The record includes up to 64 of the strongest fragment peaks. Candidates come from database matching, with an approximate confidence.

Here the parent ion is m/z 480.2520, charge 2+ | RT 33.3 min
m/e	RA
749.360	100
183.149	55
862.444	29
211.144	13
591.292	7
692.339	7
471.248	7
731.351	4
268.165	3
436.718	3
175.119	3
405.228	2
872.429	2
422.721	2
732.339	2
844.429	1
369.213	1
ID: PIGTGEVMR (0.99)
Chemical formula: C40H70N12O13S
Calculated monoisotopic mass: 958.4906 Da
Mass error: -1.2 ppm
Share of listed intensity explained: 98%
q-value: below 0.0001
Precursor neutral mass: 958.489 Da
Residues whose order the peaks leave open: G5-E6, V7-M8
What each peak is: 175.119 y1 +R, 405.228 y3 +VM, 591.292 y5 +GE, 692.339 y6 +T, 749.360 y7 +G, 862.444 y8 +I, 211.144 b2 +PI, 268.165 b3 +G, 369.213 b4 +T, 731.351 y7-H2O, 732.339 y7-NH3, 844.429 y8-H2O, 422.721 y8-H2O++, 183.149 a2, 471.248 precursor-H2O++

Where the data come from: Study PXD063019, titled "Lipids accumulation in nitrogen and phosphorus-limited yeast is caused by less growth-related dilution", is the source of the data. Species in the dataset: Yarrowia lipolytica and Rhodotorula toruloides. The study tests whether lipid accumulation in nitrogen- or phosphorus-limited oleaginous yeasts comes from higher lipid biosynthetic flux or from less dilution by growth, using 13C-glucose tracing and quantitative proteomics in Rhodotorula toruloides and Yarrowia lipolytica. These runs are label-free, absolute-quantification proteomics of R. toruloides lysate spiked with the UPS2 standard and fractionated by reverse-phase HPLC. The sample: strain: IFO0880; material: cells; method: label-free data-dependent acquisition, Orbitrap Fusion Lumos. Peptides were generated by digestion with trypsin. Fragment ions were generated by HCD.